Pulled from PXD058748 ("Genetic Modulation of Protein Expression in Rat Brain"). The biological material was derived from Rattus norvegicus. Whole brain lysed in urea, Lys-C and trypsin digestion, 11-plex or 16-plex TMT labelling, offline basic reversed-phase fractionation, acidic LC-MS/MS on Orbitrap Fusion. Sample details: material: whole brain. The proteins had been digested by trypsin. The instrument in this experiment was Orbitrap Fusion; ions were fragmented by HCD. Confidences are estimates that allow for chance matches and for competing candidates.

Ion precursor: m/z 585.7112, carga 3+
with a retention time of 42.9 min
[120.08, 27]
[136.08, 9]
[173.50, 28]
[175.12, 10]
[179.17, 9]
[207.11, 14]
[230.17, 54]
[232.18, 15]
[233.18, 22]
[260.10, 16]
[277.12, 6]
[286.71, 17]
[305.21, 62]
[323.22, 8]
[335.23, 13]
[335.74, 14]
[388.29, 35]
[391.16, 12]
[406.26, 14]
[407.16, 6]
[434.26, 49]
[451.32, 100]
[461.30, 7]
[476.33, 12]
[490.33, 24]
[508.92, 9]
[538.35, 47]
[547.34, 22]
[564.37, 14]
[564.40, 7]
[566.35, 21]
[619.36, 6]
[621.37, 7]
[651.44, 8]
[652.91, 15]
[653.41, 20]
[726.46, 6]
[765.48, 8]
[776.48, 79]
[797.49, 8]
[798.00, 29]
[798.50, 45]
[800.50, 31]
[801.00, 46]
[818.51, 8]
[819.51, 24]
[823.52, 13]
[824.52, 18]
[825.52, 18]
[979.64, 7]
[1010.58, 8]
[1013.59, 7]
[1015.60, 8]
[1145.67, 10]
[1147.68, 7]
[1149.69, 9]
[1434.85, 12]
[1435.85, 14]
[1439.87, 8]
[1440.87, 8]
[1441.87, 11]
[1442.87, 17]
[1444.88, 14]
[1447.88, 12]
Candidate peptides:
1) [TMTpro]-ELK[TMTpro]PIDK[TMTpro] (0.85)
2) [TMTpro]-ELK[TMTpro]PLDK[TMTpro] (0.10)
These differ only by I and L, which have the same mass.
PTMs: a TMTpro tag on the N-terminus, a TMTpro tag on K3 and a TMTpro tag on K7; Precursor error: -0.3 ppm; Share of listed intensity explained: 33%; Cleavages seen: 5 of 6
Fragment matches for the leading candidate:
- 451.32: y1
- 776.48: y4
- 305.21: intact tag
- 434.26: b1
- 490.33: b3^2
- 547.34: b2
- 566.35: y2
- 653.41: b6^2 M+1
- 652.91: b6^2
- 406.26: a1
- 979.64: b3